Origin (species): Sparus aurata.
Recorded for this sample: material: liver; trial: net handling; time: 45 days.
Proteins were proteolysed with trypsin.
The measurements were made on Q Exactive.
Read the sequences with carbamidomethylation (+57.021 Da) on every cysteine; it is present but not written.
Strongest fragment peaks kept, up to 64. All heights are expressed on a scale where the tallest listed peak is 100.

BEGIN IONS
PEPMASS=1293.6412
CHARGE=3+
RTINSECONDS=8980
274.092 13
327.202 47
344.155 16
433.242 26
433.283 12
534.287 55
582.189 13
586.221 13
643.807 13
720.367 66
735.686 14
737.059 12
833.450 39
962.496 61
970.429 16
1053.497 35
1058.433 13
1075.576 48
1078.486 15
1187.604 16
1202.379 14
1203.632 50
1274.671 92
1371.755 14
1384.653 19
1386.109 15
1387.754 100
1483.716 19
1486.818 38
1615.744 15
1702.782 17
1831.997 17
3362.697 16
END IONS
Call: LVNLGCAMGHPSFVMSNSFTNQVLAQIELWTNTAK
Confidence in the match: 90%
Close rivals: n/a
Monoisotopic mass: 3877.8954 Da; Backbone bonds with an ion: 14 of 34; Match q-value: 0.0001; Protein match: adenosylhomocysteinase (AHCY, A0A671US62); Species: Sparus aurata; Observed mass: 3877.902 Da; Residues whose order the peaks leave open: L1-N3, L4-H10, P11-F13, M15-Q22, N32-K35
What each peak is:
433.24 → y4
534.29 → y5
720.37 → y6
833.45 → y7
962.50 → y8
1075.58 → y9
1203.63 → y10
1274.67 → y11
1387.75 → y12
1486.82 → y13
327.20 → b3
1053.50 → b10
1384.65 → b13
1483.72 → b14
344.16 → int TNQ